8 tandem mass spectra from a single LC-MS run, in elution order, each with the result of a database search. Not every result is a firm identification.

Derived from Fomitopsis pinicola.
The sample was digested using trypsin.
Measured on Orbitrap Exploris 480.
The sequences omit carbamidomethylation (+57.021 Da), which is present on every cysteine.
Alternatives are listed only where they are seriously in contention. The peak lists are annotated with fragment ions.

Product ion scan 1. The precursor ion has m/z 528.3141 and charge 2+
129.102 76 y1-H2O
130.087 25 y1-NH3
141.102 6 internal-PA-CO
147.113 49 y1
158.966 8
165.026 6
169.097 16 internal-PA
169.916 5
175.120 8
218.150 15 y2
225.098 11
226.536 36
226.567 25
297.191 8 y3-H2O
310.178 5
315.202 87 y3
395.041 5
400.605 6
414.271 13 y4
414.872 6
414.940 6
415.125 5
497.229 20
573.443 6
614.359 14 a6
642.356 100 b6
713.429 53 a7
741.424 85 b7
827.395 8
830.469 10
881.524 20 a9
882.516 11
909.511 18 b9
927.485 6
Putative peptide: RLVSGEVPAK
Match confidence: fairly confident, 85%
Molecular formula: C46H82N14O14
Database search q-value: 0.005
Stretches of unproven order: R1-E6

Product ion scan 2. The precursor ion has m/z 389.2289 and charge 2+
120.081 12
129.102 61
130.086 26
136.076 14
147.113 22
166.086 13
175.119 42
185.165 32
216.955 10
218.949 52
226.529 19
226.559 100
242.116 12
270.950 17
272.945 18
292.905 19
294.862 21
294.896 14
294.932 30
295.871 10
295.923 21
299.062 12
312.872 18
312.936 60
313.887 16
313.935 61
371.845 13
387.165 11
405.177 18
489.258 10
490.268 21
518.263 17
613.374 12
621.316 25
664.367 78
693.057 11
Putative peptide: not identified

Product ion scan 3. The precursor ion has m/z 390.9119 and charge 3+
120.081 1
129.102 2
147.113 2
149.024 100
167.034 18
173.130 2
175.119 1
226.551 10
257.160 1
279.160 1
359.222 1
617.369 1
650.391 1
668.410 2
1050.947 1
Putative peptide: unidentified

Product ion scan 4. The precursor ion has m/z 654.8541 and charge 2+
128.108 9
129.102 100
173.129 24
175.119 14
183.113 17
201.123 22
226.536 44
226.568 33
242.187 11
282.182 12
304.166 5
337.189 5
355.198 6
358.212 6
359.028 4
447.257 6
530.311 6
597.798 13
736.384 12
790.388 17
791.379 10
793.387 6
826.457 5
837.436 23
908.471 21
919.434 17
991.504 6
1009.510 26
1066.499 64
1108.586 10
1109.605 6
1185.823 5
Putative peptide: unidentified

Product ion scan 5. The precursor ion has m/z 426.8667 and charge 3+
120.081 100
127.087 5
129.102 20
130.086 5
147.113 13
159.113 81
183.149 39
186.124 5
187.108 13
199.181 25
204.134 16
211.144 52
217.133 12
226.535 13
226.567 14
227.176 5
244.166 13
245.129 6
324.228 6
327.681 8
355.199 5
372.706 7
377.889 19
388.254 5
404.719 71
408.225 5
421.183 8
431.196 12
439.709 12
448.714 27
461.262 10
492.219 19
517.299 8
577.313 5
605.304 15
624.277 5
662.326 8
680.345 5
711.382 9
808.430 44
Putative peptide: no confident match

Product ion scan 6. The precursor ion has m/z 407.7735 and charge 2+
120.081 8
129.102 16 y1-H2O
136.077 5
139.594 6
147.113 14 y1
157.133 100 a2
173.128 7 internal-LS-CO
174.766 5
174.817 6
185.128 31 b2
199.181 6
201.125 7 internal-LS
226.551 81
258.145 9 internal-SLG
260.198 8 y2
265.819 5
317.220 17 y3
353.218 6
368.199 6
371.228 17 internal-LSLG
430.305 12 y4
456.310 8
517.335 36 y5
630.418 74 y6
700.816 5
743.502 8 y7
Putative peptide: ALLSLGLK
Match confidence: confident, 99%
Molecular formula: C38H71N9O10
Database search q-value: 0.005
Stretches of unproven order: none

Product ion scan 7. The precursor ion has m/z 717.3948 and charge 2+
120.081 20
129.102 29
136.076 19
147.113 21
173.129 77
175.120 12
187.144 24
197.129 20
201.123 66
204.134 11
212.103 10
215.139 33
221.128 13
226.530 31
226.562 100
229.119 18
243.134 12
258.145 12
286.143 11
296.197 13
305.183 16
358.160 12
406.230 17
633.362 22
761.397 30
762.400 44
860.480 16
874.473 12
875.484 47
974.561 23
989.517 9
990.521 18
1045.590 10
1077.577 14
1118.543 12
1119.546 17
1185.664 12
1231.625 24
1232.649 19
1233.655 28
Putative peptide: no peptide assigned
Several fragments fit a peptide of similar m/z: LTVTASSTTSGTAVIENLTTGK (3+, m/z 718.05): y1 147.113, y2 204.134, b2 215.139, y3 305.183, y4 406.230, y7 762.400, y8 875.484, y10 1045.590

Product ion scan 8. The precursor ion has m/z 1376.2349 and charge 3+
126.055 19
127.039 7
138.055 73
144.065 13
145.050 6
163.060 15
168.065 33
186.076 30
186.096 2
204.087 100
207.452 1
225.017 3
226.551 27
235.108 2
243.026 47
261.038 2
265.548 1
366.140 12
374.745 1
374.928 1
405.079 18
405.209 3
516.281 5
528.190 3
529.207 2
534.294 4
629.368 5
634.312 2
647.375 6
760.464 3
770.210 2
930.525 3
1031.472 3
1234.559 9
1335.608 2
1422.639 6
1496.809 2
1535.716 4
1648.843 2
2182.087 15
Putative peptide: not identified